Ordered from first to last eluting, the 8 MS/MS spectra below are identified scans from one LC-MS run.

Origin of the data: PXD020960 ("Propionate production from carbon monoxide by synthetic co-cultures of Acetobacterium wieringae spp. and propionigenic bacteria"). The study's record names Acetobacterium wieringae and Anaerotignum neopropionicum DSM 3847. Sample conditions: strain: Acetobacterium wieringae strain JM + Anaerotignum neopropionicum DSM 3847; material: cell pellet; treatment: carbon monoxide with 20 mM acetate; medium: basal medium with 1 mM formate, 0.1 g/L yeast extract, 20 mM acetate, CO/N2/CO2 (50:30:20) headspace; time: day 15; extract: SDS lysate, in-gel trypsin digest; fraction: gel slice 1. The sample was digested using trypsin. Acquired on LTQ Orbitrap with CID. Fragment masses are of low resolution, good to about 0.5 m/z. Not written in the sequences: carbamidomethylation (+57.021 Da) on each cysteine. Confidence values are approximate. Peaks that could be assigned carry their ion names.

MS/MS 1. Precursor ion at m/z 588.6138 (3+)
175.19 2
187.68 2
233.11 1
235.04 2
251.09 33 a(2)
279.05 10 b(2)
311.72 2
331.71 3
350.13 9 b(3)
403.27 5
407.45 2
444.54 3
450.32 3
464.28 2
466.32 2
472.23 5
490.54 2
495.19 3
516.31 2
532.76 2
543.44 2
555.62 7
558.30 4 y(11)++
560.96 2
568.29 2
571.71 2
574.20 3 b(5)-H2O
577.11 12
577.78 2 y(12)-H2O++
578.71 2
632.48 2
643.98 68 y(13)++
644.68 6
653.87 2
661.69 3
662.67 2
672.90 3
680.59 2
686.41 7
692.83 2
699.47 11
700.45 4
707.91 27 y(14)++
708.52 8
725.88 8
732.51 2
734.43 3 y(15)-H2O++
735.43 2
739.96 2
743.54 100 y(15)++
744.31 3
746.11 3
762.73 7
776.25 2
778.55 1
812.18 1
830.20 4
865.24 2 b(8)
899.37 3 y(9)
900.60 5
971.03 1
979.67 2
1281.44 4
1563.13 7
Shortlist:
1. DYAQNGSEAQAGKPAEK, 90%
Mass error: +4.2 ppm | Matched intensity: 60% | Taxon: Acetobacterium wieringae

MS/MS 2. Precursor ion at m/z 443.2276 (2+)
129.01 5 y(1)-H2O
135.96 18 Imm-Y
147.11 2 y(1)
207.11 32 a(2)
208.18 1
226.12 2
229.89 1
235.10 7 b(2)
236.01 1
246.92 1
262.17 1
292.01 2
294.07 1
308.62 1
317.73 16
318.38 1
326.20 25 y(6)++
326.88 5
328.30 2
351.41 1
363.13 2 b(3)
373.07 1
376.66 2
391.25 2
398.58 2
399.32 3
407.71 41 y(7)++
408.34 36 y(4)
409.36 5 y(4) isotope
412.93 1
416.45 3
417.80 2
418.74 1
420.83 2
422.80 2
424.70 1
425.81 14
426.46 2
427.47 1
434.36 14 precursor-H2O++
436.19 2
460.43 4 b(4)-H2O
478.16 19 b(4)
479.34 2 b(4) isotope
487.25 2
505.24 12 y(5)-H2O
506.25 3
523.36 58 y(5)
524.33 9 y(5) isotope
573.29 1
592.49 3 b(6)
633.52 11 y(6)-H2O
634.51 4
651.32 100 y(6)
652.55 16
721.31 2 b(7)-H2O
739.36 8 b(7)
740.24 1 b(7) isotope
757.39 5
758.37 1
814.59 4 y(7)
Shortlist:
1. AYKDGGFK, 99%
Mass error: +1.6 ppm | Matched intensity: 79% | Taxon: Anaerotignum neopropionicum

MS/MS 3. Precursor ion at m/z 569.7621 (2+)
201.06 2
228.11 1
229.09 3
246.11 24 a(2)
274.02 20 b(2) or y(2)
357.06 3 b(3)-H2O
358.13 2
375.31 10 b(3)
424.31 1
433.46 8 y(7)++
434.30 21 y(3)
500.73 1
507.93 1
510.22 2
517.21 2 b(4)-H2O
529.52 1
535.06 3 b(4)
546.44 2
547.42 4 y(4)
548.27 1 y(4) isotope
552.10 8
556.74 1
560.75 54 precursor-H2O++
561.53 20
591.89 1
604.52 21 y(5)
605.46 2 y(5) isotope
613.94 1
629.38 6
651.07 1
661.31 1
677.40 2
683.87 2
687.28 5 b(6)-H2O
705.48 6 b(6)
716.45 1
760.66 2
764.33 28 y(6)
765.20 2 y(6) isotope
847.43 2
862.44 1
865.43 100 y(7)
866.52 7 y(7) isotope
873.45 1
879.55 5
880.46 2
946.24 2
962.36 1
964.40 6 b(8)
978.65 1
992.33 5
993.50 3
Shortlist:
1. CITCGLCVR, 99%
Mass error: +0.3 ppm | Matched intensity: 79%

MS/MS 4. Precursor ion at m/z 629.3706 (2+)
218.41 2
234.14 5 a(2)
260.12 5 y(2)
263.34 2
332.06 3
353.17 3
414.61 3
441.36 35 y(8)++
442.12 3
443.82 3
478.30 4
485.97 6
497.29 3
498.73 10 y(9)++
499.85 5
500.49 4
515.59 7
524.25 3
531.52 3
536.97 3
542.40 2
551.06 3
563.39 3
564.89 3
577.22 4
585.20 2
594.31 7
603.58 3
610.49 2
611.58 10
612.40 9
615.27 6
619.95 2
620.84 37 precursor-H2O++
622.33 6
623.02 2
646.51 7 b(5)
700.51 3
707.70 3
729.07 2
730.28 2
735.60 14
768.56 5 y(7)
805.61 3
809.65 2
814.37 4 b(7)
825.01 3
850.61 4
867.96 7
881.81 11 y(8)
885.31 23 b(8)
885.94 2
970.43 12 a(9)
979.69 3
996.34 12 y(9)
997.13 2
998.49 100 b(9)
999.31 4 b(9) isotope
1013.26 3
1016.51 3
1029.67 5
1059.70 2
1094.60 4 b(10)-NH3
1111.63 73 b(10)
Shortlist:
1. NFDLRPAAIIK, 99%
Mass error: +2.0 ppm | Matched intensity: 65% | Taxon: Anaerotignum neopropionicum

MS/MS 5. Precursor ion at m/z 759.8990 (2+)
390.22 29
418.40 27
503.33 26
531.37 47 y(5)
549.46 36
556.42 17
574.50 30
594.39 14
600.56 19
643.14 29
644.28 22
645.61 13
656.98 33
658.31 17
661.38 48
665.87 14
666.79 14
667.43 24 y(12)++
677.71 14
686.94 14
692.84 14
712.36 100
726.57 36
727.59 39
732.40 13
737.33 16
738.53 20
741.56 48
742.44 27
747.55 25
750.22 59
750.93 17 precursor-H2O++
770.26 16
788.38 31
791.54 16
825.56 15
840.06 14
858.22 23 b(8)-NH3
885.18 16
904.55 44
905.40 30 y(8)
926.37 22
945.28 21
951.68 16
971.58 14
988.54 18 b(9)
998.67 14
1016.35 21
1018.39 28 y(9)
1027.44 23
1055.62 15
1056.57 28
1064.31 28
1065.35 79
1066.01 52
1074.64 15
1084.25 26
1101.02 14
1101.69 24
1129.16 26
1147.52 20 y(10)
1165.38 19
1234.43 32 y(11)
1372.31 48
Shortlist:
1. ANVSEIM[Oxidation]NIIGDVK, 99%
Mass error: +4.9 ppm | Matched intensity: 14% | Taxon: Anaerotignum neopropionicum

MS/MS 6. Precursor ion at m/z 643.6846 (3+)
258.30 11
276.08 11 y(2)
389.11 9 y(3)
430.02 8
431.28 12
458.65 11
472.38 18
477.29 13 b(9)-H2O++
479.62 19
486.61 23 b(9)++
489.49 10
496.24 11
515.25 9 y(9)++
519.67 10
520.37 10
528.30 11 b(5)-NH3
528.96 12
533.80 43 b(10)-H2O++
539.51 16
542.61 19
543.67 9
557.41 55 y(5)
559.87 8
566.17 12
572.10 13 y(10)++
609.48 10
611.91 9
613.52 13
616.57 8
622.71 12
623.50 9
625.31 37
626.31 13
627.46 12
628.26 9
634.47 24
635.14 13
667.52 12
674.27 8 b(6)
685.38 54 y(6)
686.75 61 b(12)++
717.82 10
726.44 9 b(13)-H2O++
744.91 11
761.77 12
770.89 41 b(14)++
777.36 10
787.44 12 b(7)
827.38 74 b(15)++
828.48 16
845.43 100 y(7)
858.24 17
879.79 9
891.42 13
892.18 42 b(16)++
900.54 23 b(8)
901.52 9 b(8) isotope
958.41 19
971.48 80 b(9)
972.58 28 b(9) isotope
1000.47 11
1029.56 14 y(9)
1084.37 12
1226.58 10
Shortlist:
1. SKDLTELLALCQPALEK, 99%
Mass error: +1.6 ppm | Matched intensity: 58%

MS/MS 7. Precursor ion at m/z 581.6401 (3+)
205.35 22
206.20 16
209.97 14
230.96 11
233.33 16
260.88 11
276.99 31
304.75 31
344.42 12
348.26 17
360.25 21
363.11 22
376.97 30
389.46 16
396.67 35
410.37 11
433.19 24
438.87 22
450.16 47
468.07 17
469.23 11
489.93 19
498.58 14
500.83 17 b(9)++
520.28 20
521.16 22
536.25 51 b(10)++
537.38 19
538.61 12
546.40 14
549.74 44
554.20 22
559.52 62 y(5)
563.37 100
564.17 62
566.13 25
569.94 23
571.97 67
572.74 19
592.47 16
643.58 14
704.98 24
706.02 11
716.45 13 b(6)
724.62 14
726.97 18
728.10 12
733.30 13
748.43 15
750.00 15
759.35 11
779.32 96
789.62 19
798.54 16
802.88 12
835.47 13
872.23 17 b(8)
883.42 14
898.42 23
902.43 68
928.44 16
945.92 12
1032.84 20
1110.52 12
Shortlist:
1. VCDEIVGVQALGLVDR, 85%
Mass error: -2.8 ppm | Matched intensity: 10%

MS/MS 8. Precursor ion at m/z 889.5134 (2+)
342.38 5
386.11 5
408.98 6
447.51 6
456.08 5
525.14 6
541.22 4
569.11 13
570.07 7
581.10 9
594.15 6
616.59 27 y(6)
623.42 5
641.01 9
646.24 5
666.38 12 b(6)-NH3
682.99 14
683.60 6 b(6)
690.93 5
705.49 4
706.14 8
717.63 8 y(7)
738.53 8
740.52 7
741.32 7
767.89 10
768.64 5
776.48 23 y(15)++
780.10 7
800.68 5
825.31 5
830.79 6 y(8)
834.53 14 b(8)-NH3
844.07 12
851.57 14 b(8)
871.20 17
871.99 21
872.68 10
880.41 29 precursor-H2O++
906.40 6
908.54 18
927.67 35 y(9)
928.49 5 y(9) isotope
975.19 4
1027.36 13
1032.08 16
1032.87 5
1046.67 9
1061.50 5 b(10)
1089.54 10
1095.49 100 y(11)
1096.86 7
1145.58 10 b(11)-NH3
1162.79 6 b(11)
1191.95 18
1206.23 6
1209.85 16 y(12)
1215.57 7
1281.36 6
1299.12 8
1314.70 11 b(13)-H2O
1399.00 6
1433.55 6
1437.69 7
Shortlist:
1. ILLDNNPAPLTGLTGLR, 99%
Mass error: +1.4 ppm | Matched intensity: 46%